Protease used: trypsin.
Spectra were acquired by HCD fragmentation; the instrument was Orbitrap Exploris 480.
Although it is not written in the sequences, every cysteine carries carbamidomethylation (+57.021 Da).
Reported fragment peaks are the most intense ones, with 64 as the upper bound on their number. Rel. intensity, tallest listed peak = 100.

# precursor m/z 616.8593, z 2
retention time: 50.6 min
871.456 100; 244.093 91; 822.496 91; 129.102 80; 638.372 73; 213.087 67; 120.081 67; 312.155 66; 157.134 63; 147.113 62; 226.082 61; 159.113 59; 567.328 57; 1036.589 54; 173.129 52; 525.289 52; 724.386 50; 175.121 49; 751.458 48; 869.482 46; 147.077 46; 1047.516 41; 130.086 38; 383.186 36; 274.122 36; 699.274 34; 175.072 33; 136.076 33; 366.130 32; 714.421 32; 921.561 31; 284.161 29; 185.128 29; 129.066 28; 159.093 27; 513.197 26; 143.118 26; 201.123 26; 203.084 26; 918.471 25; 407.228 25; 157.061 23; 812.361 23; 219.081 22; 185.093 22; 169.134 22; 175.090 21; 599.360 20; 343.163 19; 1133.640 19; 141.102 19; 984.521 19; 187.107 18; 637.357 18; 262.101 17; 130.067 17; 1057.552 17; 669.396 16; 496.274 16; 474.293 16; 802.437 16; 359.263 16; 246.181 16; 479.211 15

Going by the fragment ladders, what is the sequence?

The precursor is at m/z 616.8593, its charge is 2+, and its neutral mass is 1231.704 Da.

Start at 19.018 (water plus a proton) and follow the y series from the C-terminus:
y1 175.121: +156.103 = R
y ion 525.289: +350.168 = an unresolved gap
y ion 638.372: +113.083 = L/I
y ion 751.458: +113.086 = L/I
y ion 822.496: +71.038 = A
y ion 921.561: +99.065 = V
y ion 1036.589: +115.028 = D
y ion 1133.640: +97.051 = P
Last y ion to MH+: 99.07 = V

Partial sequence: VPDVALL<350.168>R. I and L are not distinguished.

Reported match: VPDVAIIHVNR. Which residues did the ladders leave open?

- HVN: calculated 350.170, observed 350.168
Peptide mass: 1231.704 Da (calculated).

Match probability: 99%
Matched peaks: {"175.121": "y(1) +R", "525.289": "y(4) +HVN", "638.372": "y(5) +I", "751.458": "y(6) +I", "822.496": "y(7) +A", "921.561": "y(8) +V", "1036.589": "y(9) +D", "1133.640": "y(10) +P", "567.328": "y(10)^2", "312.155": "b(3) +VPD", "169.134": "a(2)", "284.161": "a(3)", "496.274": "internal PDVAI"}